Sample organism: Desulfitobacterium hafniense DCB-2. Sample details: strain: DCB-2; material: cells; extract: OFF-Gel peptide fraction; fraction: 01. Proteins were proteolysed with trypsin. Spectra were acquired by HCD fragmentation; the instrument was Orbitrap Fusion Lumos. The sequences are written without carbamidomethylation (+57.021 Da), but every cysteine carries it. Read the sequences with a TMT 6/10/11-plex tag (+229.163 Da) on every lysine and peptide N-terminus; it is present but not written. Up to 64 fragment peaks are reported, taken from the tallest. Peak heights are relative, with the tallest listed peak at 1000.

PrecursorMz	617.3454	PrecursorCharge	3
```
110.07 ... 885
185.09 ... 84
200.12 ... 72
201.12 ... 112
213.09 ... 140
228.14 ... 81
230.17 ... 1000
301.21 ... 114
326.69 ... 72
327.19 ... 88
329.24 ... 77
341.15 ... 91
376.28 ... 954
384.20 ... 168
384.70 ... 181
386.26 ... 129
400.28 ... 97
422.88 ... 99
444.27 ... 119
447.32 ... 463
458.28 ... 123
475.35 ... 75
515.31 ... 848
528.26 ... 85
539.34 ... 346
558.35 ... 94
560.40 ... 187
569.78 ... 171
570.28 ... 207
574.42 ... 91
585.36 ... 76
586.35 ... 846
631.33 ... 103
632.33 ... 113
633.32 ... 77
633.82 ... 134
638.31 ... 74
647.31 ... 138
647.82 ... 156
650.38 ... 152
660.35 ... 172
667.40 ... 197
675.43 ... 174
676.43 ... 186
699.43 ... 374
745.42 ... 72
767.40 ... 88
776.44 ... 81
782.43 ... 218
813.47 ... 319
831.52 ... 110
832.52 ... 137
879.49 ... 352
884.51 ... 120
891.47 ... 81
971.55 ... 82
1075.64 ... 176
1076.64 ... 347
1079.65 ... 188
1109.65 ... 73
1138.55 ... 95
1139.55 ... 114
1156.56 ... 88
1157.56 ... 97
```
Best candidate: GVQ[+0.9840]AINASPDQYK
Chance of being right: 0.99
Mods: deamidation on Q3
Chemical formula: C76[13C]8H134N18[15N]2O26
Monoisotopic mass: 1848.9987 Da
Precursor error: +8.4 ppm
Explained intensity: 47%
Bond coverage: 11 of 12
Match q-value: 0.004
From protein: NMT1/THI5 like domain protein (Dhaf_2659, B8FW73)
Protein positions: 251-263
Observed mass: 1849.014 Da
Explained peaks:
ion	m/z
tag ion	230.17
int. PDQ	341.15
y1	376.28
b2	386.26
b3	515.31
y2	539.34
a4	558.35
b4	586.35
y3-NH3	650.38
y3	667.40
b5	699.43
y4	782.43
b6	813.47
y5	879.49
b7	884.51
b8	971.55